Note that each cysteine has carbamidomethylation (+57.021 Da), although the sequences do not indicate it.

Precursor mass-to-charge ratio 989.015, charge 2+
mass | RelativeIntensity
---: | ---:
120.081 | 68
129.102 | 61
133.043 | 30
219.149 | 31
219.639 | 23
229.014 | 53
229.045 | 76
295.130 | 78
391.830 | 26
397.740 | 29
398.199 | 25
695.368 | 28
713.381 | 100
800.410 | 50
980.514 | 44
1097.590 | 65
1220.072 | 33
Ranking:
  KLDADAVSPTVSQLSAVFE - 60%
Fragment annotation:
b7: 713.381
y2: 295.130
Imm-F: 120.081
b11: 1097.590
b8: 800.410
precursor-17^2: 980.514
b7-18: 695.368

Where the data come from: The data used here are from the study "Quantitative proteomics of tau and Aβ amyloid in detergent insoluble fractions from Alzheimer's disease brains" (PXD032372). The sample is from Homo sapiens. Sample details: material: frontal cortex; clinical group: Alzheimer's disease. The digesting enzyme was Lys-N. Instrument = Orbitrap Eclipse; fragmentation = HCD.